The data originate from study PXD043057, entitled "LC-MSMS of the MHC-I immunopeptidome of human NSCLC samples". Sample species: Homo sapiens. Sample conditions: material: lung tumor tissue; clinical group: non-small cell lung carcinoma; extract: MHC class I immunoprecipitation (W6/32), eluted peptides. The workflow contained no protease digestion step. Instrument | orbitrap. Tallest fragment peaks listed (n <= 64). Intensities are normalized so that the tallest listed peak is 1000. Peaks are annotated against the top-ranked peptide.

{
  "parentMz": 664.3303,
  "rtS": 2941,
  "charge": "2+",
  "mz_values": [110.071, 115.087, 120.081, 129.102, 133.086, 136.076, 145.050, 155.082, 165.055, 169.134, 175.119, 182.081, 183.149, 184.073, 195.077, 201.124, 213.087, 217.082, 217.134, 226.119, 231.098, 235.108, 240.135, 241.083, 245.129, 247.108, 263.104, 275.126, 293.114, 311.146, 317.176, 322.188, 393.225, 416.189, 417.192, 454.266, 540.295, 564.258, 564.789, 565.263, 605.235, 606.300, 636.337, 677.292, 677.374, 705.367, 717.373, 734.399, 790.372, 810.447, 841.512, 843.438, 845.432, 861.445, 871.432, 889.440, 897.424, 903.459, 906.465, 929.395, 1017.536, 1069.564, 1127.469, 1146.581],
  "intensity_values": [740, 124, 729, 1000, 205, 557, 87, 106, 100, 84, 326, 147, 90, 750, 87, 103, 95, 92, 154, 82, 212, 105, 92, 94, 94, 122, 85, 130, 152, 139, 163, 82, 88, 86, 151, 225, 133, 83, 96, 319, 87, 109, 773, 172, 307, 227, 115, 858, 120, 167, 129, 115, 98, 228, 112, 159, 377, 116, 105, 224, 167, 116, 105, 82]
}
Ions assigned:
182.081 y1 +Y
1069.564 y8
677.292 b5
790.372 b6 +L
889.440 b7 +V
1017.536 b8 +K
1146.581 b9 +E
293.114 y2-H2O
241.083 b2-H2O
871.432 b7-H2O
564.789 b9-H2O^2
231.098 a2
861.445 a7
120.081 F immonium
136.076 Y immonium
Candidates: {"EEFDRLVKEY": "99%"}
Mods: none; Elemental formula: C60H90N14O20; Precursor mass error: +0.4 ppm; Explained intensity: 23%; Bond coverage: 6 of 9; From protein: HAUS augmin-like complex subunit 4 (HAUS4, Q9H6D7); Residues: 332-341; Species: Homo sapiens; Residues the ladder does not order: F3-R5